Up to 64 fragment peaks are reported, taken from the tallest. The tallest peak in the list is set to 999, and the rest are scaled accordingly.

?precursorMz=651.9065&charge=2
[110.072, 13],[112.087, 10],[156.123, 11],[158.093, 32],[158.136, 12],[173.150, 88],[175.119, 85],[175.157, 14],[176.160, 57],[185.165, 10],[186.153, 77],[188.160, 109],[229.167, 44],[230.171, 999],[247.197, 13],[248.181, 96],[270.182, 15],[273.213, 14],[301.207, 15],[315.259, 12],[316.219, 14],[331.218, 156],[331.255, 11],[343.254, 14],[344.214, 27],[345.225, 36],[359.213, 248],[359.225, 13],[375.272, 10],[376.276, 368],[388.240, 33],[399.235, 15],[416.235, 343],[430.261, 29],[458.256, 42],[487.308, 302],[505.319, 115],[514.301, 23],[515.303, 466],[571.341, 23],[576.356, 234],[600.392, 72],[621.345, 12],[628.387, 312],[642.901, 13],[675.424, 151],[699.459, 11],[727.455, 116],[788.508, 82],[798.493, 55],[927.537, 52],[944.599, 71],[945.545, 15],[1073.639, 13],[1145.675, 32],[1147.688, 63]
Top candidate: [TMT6plex]-EGVIVAEK[TMT6plex], 0.99
Mods: a TMT 6/10/11-plex tag on the N-terminus and a TMT 6/10/11-plex tag on K8
Chemical formula: C53[13C]8H105N11[15N]2O17
Calculated mass: 1301.7960 Da
Intensity explained: 79%
Bonds covered: 7 of 7
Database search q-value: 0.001
Residues the ladder does not order: none
Assignments:
- cleaved tag, 230.171
- b3, 515.303
- y1, 376.276
- b2, 416.235
- b4, 628.387
- a3, 487.308
- b1, 359.213
- y3, 576.356
- a1, 331.218
- y4, 675.424
- b5, 727.455
- y2, 505.319
- y5, 788.508
- a4, 600.392
- y7, 944.599
- b6, 798.493
- b7, 927.537
- a2, 388.240
- int(GVI), 270.182
- p-H2O^2, 642.901
- a5, 699.459

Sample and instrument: Organism of origin: Emiliania huxleyi. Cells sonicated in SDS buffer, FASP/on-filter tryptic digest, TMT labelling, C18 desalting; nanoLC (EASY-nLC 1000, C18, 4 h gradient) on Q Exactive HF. Proteins were digested with trypsin. MS/MS on Q Exactive HF, fragmentation by HCD.